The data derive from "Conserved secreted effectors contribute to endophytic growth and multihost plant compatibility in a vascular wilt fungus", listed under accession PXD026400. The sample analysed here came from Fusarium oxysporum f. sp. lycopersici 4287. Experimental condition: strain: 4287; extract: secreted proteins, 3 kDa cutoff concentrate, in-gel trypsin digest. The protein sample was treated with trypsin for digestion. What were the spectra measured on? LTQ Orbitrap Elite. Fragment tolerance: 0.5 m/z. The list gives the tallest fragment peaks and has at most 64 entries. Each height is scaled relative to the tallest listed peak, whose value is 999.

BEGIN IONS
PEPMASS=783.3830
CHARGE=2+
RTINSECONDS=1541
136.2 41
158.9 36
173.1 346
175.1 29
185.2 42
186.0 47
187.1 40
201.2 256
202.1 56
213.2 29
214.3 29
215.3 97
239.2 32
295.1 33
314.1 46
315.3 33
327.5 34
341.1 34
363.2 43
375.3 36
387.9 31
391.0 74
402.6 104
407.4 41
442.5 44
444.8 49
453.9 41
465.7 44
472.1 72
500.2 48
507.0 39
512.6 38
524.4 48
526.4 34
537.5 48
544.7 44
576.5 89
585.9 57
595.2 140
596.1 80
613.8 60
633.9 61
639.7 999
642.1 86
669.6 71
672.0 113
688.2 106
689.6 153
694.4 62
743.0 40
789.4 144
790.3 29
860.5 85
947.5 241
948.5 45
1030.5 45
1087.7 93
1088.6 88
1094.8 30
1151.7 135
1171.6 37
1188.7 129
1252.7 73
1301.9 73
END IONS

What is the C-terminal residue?
That is arginine (R).

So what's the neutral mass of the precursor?
Using (m/z − 1.00728) × 2, the mass is 1564.751 Da.

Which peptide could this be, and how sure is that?
TVITGM[Oxidation]SATSTHSTR, probability 99%

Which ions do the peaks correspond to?
* 173.1 = a2
* 175.1 = y1
* 201.2 = b2
* 363.2 = y3
* 500.2 = y4
* 576.5 = y11++
* 789.4 = y7
* 790.3 = y7 isotope
* 860.5 = y8
* 947.5 = y9
* 948.5 = y9 isotope
* 1151.7 = y11
* 1252.7 = y12